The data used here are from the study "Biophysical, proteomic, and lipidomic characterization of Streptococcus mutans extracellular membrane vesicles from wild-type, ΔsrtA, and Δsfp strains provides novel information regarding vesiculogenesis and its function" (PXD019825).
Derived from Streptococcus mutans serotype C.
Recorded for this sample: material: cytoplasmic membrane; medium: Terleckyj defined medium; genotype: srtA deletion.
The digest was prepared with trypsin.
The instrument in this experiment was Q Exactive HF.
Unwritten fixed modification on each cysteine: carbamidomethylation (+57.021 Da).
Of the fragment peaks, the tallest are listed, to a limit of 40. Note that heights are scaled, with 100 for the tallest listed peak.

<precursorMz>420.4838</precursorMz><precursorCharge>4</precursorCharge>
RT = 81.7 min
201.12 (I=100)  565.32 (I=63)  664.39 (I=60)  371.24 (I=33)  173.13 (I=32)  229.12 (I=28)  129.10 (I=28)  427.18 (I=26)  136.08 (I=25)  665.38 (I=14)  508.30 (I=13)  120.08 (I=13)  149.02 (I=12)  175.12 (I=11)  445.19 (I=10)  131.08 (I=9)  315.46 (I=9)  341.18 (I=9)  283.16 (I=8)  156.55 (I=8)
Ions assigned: y1 = 175.12 | y3 = 371.24 | y4 = 508.30 | y5 = 565.32 | y5(2+) = 283.16 | y6 = 664.39 | b2 = 229.12 | b4 = 445.19 | b4-H2O = 427.18 | a2 = 201.12
Proposed peptide: DIDTVISASIVGHPVR (fairly confident)
Formula: C73H123N21O24; Explained intensity: 69%; Bonds covered: 7 of 15; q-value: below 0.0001; Source protein: Probable nitronate monooxygenase (fabK, A0AAX1K2D7); Residues: 215-230; Taxon: Streptococcus mutans; Measured neutral mass: 1677.906 Da; Order not fixed by the main ion series: D1-I2, D3-T4, V5-I10, P14-V15